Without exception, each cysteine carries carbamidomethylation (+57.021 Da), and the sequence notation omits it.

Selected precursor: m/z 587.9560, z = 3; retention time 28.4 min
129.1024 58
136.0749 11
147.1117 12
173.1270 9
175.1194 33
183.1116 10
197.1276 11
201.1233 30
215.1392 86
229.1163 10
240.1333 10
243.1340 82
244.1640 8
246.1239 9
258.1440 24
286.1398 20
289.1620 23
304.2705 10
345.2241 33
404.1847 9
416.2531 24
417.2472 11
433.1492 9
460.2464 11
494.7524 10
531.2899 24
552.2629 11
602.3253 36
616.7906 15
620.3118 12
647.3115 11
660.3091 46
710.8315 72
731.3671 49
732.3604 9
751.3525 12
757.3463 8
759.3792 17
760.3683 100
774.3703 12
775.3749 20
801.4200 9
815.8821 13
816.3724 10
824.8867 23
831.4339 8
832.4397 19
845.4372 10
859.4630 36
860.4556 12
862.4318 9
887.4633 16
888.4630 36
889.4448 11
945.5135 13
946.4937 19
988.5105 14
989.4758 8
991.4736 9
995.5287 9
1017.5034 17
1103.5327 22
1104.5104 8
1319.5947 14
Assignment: LEVTSEDEKEAADAVR
Match confidence: 99%
Modified residues: none
Formula: C72H120N20O31
Mass error: +1.9 ppm
Share of listed intensity explained: 63%
Bond coverage: 14 of 15
Protein match: Peptidase M16 inactive domain-containing protein (TGGT1_227948, S7W5W7)
Protein's organism: Toxoplasma gondii
Observed mass: 1760.846 Da
Fragment assignments: 173.1270 VT-CO internal | 175.1194 y1 | 183.1116 VT-H2O internal | 201.1233 VT internal | 215.1392 a2 | 229.1163 EV internal | 240.1333 EK-H2O internal | 243.1340 b2 | 258.1440 EK internal | 286.1398 DAV internal | 345.2241 y3 | 460.2464 y4 | 494.7524 y9 2+ | 531.2899 y5 | 552.2629 y10 2+ | 602.3253 y6 | 616.7906 y11 2+ | 660.3091 y12 2+ | 710.8315 y13 2+ | 731.3671 y7 | 751.3525 y14-H2O 2+ | 760.3683 y14 2+ | 815.8821 y15-H2O 2+ | 816.3724 y15-NH3 2+ | 824.8867 y15 2+ | 859.4630 y8 | 988.5105 y9 | 1103.5327 y10 | 1319.5947 y12

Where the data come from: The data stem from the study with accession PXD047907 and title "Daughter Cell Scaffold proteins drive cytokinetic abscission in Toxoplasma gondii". The sample derives from Toxoplasma gondii GT1. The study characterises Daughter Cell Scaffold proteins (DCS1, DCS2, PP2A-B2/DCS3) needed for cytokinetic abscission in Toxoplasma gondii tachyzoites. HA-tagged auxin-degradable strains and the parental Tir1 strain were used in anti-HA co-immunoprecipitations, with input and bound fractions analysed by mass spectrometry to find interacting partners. Digestion protease: trypsin. Data were collected on Q Exactive.